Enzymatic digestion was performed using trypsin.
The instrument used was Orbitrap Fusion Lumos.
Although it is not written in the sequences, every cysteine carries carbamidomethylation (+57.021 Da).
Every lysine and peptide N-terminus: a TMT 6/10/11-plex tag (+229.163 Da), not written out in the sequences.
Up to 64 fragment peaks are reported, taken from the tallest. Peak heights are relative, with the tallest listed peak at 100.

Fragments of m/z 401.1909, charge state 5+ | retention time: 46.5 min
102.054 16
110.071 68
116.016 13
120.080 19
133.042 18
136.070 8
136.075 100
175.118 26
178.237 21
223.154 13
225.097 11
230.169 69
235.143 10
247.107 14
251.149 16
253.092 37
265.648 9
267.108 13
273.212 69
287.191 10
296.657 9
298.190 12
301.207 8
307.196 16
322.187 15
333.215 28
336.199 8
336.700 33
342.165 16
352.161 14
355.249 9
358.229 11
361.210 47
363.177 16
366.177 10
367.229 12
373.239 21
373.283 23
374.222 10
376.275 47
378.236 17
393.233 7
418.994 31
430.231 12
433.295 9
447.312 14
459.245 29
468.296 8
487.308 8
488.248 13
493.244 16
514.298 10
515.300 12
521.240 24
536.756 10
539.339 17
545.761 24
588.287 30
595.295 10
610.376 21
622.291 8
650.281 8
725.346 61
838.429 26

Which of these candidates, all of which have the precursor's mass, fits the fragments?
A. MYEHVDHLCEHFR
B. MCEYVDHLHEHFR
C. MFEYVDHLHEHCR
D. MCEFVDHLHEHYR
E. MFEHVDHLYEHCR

Answer: B
b and y ions with a match: 5 for A, 13 for B, 2 for C, 4 for D and 2 for E.

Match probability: 99%
Marked peaks: 102.054 = imm. E, 110.071 = imm. H, 120.080 = imm. F, 133.042 = imm. C(cam), 136.075 = imm. Y, 175.118 = y1, 223.154 = internal HL-28, 225.097 = internal DH-28, 230.169 = tag ion, 251.149 = internal HL, 253.092 = internal DH, 267.108 = internal HE, 322.187 = y2, 333.215 = a1, 352.161 = internal VDH, 361.210 = b1, 363.177 = y5(2+), 366.177 = internal DHL, 459.245 = y3, 488.248 = y7(2+), 493.244 = a2, 521.240 = b2, 536.756 = y8-18(2+), 545.761 = y8(2+), 588.287 = y4, 595.295 = y9(2+), 622.291 = a3, 650.281 = b3, 725.346 = y5, 838.429 = y6